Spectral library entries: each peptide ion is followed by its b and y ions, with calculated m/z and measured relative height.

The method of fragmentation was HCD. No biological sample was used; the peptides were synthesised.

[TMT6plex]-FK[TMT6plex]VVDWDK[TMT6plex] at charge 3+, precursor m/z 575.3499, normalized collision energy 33
367.752  9% = b2^2
376.276  26% = y1
377.239  2% = b1
417.286  19% = b3^2
466.820  25% = b4^2
491.303  7% = y2
524.334  100% = b5^2
617.373  5% = b6^2
674.405  8% = y7^2
674.887  25% = b7^2
677.382  36% = y3
792.409  12% = y4
891.477  5% = y5
990.546  2% = y6
1047.660  2% = b5

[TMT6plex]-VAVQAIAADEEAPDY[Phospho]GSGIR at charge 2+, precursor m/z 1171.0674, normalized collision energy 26
175.119  30% = y1
288.203  4% = y2
329.239  49% = b1
345.224  10% = y3
400.276  41% = b2
432.257  4% = y4
489.278  13% = y5
499.344  64% = b3
627.403  48% = b4
698.440  54% = b5
732.308  71% = y6
811.524  100% = b6
847.335  6% = y7
882.561  64% = b7
944.387  81% = y8
953.598  41% = b8
1015.424  66% = y9
1068.625  90% = b9
1144.467  16% = y10
1197.668  26% = b10
1273.510  57% = y11
1326.710  51% = b11
1388.537  25% = y12
1397.747  57% = b12
1459.574  39% = y13
1530.611  59% = y14
1609.827  32% = b14
1643.695  23% = y15
1714.732  20% = y16

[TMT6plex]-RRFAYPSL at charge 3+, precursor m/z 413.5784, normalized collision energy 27
132.102  43% = y1
219.134  3% = y2
271.690  2% = b2^2
316.187  9% = y3
345.224  2% = b3^2
380.743  9% = b4^2
462.274  93% = b5^2
510.801  7% = b6^2
554.317  100% = b7^2

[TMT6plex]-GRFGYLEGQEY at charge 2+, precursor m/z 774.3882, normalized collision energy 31
182.081  24% = y1
287.192  2% = b1
311.124  8% = y2
405.727  7% = b5^2
439.182  2% = y3
443.293  8% = b2
462.269  13% = b6^2
496.204  2% = y4
526.790  78% = b7^2
555.301  23% = b8^2
590.361  3% = b3
619.330  87% = b9^2
625.246  1% = y5
647.383  3% = b4
683.851  100% = b10^2
738.330  2% = y6
810.446  7% = b5
923.530  7% = b6
1052.573  15% = b7
1109.594  13% = b8
1237.653  11% = b9
1366.695  3% = b10

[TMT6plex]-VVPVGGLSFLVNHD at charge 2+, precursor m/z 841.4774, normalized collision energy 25
271.104  64% = y2
329.239  34% = b1
385.147  87% = y3
428.307  93% = b2
484.215  32% = y4
597.299  12% = y5
624.428  13% = b4
774.959  100% = b13^2
851.555  15% = b7
938.587  15% = b8
1085.656  21% = b9
1198.740  40% = b10
1254.648  53% = y12
1297.808  69% = b11
1411.851  39% = b12

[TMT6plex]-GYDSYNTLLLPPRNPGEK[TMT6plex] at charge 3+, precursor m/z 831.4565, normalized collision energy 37
287.192  30% = b1
376.276  57% = y1
450.255  16% = b2
562.340  72% = y3
565.282  100% = b3
618.867  21% = y9^2
652.314  34% = b4
659.393  56% = y4
675.409  12% = y10^2
773.435  20% = y5
815.377  29% = b5
839.496  12% = y13^2
860.467  14% = b13^2
917.488  21% = b14^2
929.420  19% = b6
964.544  28% = y15^2
1022.057  11% = y16^2
1030.468  43% = b7
1059.047  12% = b17^2
1123.642  64% = y8
1143.552  41% = b8
1236.726  15% = y9
1256.636  28% = b9

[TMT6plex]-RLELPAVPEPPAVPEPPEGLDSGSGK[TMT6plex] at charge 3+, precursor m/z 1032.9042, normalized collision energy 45
193.639  1% = b1^2
314.703  9% = b3^2
371.245  6% = b4^2
376.276  24% = y1
386.271  21% = b1
419.771  28% = b5^2
433.297  35% = y2
455.290  41% = b6^2
499.355  7% = b2
504.824  29% = b7^2
520.329  26% = y3
553.350  8% = b8^2
577.351  39% = y4
588.309  14% = y10^2
617.871  18% = b9^2
628.398  56% = b3
636.835  39% = y11^2
664.383  100% = y5
666.398  8% = b10^2
741.482  23% = b4
779.410  54% = y6
838.535  7% = b5
909.572  66% = b6
949.515  47% = y8
1008.640  54% = b7
1078.558  19% = y9
1105.693  5% = b8
1175.611  38% = y10
1234.736  60% = b9
1272.663  40% = y11
1498.759  4% = y13
1499.878  4% = b12

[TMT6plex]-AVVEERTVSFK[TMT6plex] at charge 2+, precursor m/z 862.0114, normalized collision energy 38
301.207  84% = b1
376.276  100% = y1
400.276  62% = b2
483.800  19% = y6^2
499.344  34% = b3
523.344  68% = y2
548.322  31% = y7^2
610.376  37% = y3
628.387  34% = b4
674.377  12% = b10^2
711.911  13% = y10^2
757.429  22% = b5
810.492  34% = y5
966.593  16% = y6
1095.636  18% = y7
1323.747  13% = y9

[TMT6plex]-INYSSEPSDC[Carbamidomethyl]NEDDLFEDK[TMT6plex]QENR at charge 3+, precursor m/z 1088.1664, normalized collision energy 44
175.119  46% = y1
289.162  43% = y2
343.254  88% = b1
418.204  13% = y3
452.264  18% = y5^2
457.297  100% = b2
546.263  13% = y4
620.361  45% = b3
707.393  45% = b4
794.425  30% = b5
903.521  36% = y5
923.467  34% = b6
1018.548  8% = y6
1147.590  7% = y7
1222.579  8% = b9
1294.659  8% = y8
1407.743  8% = y9

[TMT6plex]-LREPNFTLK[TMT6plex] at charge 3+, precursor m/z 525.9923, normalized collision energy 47
250.181  32% = b2^2
314.703  9% = b3^2
343.254  26% = b1
363.229  6% = b4^2
376.276  100% = y1
420.250  20% = b5^2
489.360  67% = y2
493.785  9% = b6^2
499.355  11% = b2
544.309  5% = b7^2
590.407  31% = y3
725.451  4% = b4
737.476  9% = y4
839.494  9% = b5
851.519  4% = y5
948.572  7% = y6
986.562  2% = b6

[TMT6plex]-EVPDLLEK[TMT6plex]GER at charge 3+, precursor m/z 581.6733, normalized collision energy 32
175.119  16% = y1
359.213  10% = b1
359.724  13% = y4^2
361.183  1% = y3
424.245  1% = y5^2
458.281  18% = b2
480.787  2% = y6^2
537.329  100% = y7^2
594.843  1% = y8^2
643.369  21% = y9^2
670.361  63% = b4
691.918  7% = b8^2
692.904  14% = y10^2
718.441  1% = y4
720.429  4% = b9^2
783.445  13% = b5
784.950  26% = b10^2
847.484  2% = y5
896.529  3% = b6
960.568  2% = y6
1025.572  4% = b7
1285.731  4% = y9

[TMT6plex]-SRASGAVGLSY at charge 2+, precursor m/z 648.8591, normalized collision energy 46
182.081  100% = y1
269.113  35% = y2
317.202  12% = b1
344.701  14% = b5^2
380.219  33% = b6^2
429.753  20% = b7^2
458.264  35% = b8^2
473.303  10% = b2
514.806  5% = b9^2
631.372  4% = b4
688.394  31% = b5
759.431  57% = b6
858.500  22% = b7
915.521  54% = b8

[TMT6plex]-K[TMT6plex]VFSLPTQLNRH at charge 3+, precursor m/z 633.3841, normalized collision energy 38
156.077  100% = y1
294.218  25% = b1^2
312.178  3% = y2
343.752  23% = b2^2
417.286  42% = b3^2
426.221  4% = y3
433.236  4% = y7^2
460.802  68% = b4^2
517.344  32% = b5^2
539.305  6% = y4
587.428  12% = b1
616.394  12% = b7^2
667.363  5% = y5
680.424  11% = b8^2
686.497  4% = b2
736.966  3% = b9^2
768.411  10% = y6
833.565  5% = b3
865.464  28% = y7
920.597  9% = b4
978.548  3% = y8
1033.681  8% = b5
1065.580  5% = y9
1212.648  3% = y10
1311.717  3% = y11

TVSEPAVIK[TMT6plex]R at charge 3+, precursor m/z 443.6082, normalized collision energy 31
175.119  9% = y1
201.123  6% = b2
408.287  1% = y5^2
456.813  49% = y6^2
521.335  5% = y7^2
564.851  100% = y8^2
614.385  5% = y9^2
645.461  1% = y3
815.566  1% = y5
912.619  6% = y6